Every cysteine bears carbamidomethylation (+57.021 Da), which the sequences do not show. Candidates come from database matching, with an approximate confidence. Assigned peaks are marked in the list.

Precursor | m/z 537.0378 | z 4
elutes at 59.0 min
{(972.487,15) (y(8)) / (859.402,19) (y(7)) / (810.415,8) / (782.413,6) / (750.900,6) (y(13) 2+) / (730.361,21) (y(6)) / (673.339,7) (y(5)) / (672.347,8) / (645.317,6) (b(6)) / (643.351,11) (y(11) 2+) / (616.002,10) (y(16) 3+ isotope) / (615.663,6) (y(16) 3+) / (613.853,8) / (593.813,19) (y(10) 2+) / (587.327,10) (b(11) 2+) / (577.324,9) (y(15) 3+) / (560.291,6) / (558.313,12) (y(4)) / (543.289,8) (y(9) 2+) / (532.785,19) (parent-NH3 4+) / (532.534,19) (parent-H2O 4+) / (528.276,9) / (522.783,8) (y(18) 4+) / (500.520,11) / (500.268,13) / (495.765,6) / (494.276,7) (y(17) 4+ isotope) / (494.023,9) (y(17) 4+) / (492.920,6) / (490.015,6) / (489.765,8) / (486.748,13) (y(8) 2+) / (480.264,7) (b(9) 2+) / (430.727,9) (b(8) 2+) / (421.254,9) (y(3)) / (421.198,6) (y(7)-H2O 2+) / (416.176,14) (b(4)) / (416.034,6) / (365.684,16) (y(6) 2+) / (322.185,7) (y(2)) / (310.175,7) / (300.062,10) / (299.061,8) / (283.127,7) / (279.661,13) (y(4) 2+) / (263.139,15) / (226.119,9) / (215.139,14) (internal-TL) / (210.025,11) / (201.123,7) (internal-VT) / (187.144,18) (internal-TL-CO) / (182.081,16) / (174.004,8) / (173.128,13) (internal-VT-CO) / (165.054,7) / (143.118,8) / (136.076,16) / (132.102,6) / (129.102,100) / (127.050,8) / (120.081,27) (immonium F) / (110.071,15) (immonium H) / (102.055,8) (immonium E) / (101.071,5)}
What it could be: {"GDKDTKSKVTLLEGDHVRF": "almost certain"}
Elemental formula: C93H153N27O31
Precursor mass error: -0.2 ppm
Matched intensity: 55%
Bond coverage: 15 of 18
Protein: Cold shock domain-containing protein E1 (CSDE1, O75534)
Position in protein: 300-318
Measured neutral mass: 2144.122 Da
Stretches of unproven order: T5-K6, S7-K8, R18-F19

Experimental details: Species: Homo sapiens. Sarkosyl-insoluble filaments were extracted from cortex of individuals with FTLD-TDP Type C and analysed by chymotryptic peptide mass spectrometry. The aim was to identify the proteins that make up the filaments, including ANXA11 together with TDP-43. Runs are STAGE-tip peptide fractions from two individuals. Sample conditions: material: prefrontal cortex, sarkosyl-insoluble filament extract; clinical group: FTLD-TDP type C; extract: sarkosyl-insoluble, chymotrypsin digest; fraction: 4. Cleavage enzyme: chymotrypsin. Instrument and fragmentation method: Q Exactive Plus, HCD.